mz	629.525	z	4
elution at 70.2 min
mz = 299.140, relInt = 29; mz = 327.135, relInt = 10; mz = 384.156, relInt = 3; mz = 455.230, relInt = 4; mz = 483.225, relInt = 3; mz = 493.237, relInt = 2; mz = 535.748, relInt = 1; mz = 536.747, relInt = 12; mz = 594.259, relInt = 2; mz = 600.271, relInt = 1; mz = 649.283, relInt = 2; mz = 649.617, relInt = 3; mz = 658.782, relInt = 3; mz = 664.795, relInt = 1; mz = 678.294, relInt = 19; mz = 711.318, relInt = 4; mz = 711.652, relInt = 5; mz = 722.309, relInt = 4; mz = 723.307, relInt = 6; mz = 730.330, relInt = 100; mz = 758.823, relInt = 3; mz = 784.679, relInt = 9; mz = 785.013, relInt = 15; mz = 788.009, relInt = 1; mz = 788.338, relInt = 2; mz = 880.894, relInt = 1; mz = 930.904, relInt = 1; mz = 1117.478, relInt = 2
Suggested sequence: YYGVSSRDAAEEDERMYGSSSR (high)
Modified residues: none
Calculated monoisotopic mass: 2514.0717 Da
Share of listed intensity explained: 97%
Organism: Mus musculus
Precursor neutral mass: 2514.071 Da
Stretches of unproven order: S6-A9, E14-Y17, G18-R22
Annotation: {"a2": 299.140, "b2": 327.135, "b3": 384.156, "a4": 455.230, "b4": 483.225, "y5": 493.237, "b10++": 535.748, "y9++": 536.747, "y10++": 594.259, "b11++": 600.271, "y17+++": 649.283, "y17+++ isotope": 649.617, "y11++": 658.782, "b12++": 664.795, "y18+++": 678.294, "y19+++": 711.318, "y19+++ isotope": 711.652, "b13++": 722.309, "y12++": 723.307, "y20+++": 730.330, "y13++": 758.823, "y21+++": 784.679, "y21+++ isotope": 785.013}

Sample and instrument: The biological material was derived from Mus musculus. The peptides result from digestion with trypsin. For these measurements the instrument was LTQ Orbitrap Elite and fragmentation was done by CID.